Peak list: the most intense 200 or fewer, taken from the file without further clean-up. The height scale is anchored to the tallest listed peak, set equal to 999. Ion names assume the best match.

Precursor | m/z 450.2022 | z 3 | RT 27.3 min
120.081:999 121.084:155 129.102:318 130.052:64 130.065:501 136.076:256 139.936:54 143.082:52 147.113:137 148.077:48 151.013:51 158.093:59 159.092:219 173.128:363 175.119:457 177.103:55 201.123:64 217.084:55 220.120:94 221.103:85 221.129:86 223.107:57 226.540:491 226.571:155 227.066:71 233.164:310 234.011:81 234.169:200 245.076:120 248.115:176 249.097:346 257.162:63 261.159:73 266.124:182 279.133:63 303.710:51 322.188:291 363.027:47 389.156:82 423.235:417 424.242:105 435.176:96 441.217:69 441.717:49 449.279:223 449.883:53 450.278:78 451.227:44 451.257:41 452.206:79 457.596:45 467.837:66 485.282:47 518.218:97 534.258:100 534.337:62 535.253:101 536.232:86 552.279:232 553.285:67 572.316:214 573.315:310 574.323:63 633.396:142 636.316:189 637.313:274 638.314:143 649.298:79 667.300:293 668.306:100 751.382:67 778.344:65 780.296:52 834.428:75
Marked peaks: y1 +R 175.119, y2 +F 322.188, y3 +T 423.235, y4 +E 552.279, y5 +D 667.300, b2 +QH 266.124, b3 +W 452.206, y1-NH3 158.093, y4-H2O 534.258, y4-NH3 535.253, y5-H2O 649.298, y6-H2O 778.344, b2-H2O 248.115, b2-NH3 249.097, b3-NH3 435.176, b4-NH3 536.232, b6-NH3 780.296, int(ED-H2O) 227.066, int(ED) 245.076, imm F 120.081, imm W 159.092, imm F iso1 121.084, y3 iso1 424.242, y4 iso1 553.285, y5 iso1 668.306
Plausible peptides: {"QHWTEDETFR": 0.99}
Theoretical neutral mass: 1347.5844 Da | Precursor error: +0.3 ppm | Bond coverage: 7 of 9 | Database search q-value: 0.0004 | Order not fixed by the main ion series: Q1-H2, T4-E5

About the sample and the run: The sample was obtained from Fomitopsis pinicola. The sample was digested using trypsin. MS instrument: Orbitrap Exploris 480.